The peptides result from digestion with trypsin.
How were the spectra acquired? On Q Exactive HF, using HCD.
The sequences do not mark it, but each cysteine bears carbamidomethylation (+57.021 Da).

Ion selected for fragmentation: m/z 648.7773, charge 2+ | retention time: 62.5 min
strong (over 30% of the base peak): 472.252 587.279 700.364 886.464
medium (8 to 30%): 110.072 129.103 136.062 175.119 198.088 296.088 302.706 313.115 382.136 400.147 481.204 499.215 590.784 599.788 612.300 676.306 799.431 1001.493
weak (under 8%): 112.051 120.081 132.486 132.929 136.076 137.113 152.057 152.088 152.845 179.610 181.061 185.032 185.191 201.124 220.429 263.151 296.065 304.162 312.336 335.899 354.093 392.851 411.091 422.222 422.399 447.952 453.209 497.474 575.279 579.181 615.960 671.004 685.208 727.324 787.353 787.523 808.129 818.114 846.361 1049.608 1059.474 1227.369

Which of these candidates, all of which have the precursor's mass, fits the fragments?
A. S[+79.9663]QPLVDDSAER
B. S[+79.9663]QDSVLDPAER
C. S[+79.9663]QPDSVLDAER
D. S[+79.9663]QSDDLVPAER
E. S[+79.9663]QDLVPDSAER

Select B (S[+79.9663]QDSVLDPAER). Matched ions (b and y): 4 for A, 10 for B, 4 for C, 6 for D and 6 for E.

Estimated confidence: confident, 99%
Annotation:
m/z 175.119: y1
m/z 304.162: y2
m/z 472.252: y4
m/z 587.279: y5
m/z 700.364: y6
m/z 799.431: y7
m/z 886.464: y8
m/z 1001.493: y9
m/z 296.065: b2
m/z 411.091: b3
m/z 198.088: b2-98
m/z 313.115: b3-98
m/z 400.147: b4-98
m/z 499.215: b5-98
m/z 579.181: b5-18
m/z 612.300: b6-98
m/z 727.324: b7-98
m/z 599.788: parent-98^2